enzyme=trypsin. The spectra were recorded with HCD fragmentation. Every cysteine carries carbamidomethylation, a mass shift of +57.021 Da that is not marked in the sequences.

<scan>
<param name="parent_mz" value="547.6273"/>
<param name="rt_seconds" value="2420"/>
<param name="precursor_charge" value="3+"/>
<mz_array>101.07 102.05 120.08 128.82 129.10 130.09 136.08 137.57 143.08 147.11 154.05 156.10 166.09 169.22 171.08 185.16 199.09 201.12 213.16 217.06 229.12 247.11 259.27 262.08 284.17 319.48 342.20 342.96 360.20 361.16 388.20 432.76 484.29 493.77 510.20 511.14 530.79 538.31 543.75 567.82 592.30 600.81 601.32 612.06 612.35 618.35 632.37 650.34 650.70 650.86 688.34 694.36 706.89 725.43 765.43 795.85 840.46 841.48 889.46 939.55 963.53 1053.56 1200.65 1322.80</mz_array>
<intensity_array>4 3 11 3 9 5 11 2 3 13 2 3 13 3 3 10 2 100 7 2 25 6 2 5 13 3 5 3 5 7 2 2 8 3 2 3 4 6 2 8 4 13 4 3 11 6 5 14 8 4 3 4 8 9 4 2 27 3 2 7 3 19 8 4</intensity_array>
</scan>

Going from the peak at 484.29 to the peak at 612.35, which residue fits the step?
The peaks are 128.06 apart, matching glutamine (Q) with residue mass 128.06.

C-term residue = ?
Lysine (K)

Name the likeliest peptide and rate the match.
DIIVM[+15.9949]NVDLQSIHK
Certainty: 99%

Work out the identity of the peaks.
mz,ion
147.11,y1+
284.17,y2+
484.29,y4+
612.35,y5+
725.43,y6+
840.46,y7+
1053.56,y9+
600.81,y10++
650.34,y11++
706.89,y12++
229.12,b2+
342.20,b3+
129.10,y1-H2O+
130.09,y1-NH3+
592.30,y10-NH3++
201.12,a2+
185.16,internal IV-CO
213.16,internal IV
247.11,internal VM[+15.9949]
262.08,internal M[+15.9949]N
360.20,internal IVM[+15.9949]
361.16,internal VM[+15.9949]N
101.07,immonium Q